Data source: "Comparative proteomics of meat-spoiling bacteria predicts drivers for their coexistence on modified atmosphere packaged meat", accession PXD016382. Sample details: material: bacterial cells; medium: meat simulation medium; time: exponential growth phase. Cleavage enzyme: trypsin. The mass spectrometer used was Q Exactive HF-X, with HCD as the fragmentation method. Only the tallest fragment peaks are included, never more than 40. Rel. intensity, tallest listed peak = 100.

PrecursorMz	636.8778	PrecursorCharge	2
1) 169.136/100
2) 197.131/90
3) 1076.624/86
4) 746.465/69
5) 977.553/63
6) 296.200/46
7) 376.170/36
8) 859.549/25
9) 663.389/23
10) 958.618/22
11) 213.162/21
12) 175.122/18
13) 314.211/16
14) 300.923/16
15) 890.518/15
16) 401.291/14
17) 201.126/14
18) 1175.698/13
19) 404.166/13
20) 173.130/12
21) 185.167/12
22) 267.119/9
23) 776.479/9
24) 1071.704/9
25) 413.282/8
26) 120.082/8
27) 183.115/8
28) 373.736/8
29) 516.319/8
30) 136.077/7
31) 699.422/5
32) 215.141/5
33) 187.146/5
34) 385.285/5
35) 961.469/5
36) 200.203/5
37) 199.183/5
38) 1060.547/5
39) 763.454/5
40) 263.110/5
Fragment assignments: y1 +R at 175.122, y3 +LL at 401.291, y4 +D at 516.319, y5 +F at 663.389, y6 +L at 776.479, y7 +N at 890.518, y8 +S at 977.553, y9 +V at 1076.624, y10 +V at 1175.698, b2 +PV at 197.131, b3 +V at 296.200, a2 at 169.136, immonium F at 120.082
Proposed peptide: PVVSNLFDLLR
Confidence in the match: almost certain, 99%
Formula: C59H97N15O16; Theoretical neutral mass: 1271.7238 Da; Error: +13.6 ppm; Matched intensity: 58%; Cleavages seen: 9 of 10; Precursor neutral mass: 1271.741 Da; Order not shown by the fragments: none